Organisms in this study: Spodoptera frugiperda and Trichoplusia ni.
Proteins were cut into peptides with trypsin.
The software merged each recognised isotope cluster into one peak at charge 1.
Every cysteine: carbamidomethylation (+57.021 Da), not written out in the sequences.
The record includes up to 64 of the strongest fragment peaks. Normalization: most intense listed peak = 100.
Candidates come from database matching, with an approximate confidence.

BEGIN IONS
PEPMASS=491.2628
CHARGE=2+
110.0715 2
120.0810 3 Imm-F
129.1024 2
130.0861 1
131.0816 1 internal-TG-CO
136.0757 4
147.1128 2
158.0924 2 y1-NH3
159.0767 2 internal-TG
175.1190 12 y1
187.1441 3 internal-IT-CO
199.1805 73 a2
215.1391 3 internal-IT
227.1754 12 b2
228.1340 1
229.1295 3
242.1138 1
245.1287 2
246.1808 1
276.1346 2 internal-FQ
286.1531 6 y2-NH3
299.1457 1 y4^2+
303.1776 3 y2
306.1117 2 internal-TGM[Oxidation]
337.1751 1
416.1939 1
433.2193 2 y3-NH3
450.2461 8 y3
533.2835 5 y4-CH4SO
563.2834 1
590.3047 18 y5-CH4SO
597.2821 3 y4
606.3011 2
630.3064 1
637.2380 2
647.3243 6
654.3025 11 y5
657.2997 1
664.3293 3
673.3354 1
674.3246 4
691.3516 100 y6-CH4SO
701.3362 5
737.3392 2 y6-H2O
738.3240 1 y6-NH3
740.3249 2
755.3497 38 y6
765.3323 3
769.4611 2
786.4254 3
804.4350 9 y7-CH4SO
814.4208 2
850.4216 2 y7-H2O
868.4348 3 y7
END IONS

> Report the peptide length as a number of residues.
8 amino acid residues.

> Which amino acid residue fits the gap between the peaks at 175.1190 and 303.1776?
Observed 128.0586, residue mass 128.0586, matched to glutamine (Q).

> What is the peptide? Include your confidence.
- LITGM[Oxidation]FQR, probability 99%

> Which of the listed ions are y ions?
y1, y2, y3, y4, y5, y6 and y7.

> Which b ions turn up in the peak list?
b2.

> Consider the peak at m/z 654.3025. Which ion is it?
Peak at m/z 654.3025, assigned y5: the last 5 residues (GMFQR), charge 1+.